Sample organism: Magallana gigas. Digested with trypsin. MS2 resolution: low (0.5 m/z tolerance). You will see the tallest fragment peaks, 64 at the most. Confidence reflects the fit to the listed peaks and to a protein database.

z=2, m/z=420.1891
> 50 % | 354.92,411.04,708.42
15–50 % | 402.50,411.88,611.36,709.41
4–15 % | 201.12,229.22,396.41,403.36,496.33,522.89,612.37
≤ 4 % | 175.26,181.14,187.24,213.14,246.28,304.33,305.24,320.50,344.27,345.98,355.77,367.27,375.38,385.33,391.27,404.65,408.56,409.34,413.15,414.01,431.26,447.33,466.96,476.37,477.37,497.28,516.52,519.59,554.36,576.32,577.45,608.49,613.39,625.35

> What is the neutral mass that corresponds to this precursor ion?
Using (m/z − 1.00728) × 2, the mass is 838.364 Da.

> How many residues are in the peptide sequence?
Length: 7 residues.

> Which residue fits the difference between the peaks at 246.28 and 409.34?
gap=163.06; residue=tyrosine (Y); residue mass=163.06

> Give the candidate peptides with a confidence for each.
MPDSYAR - confident, 99%

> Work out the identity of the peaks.
246.28 → y2
409.34 → y3
496.33 → y4
611.36 → y5
708.42 → y6
354.92 → y6++
344.27 → b3
201.12 → a2
411.04 → prec-H2O++
497.28 → y4 iso1
612.37 → y5 iso1
709.41 → y6 iso1

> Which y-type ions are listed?
y2, y3, y4, y5 and y6.

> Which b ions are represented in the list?
b3.

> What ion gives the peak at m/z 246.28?
mz=246.28; ion=y2; description=the last 2 residues (AR), charge 1+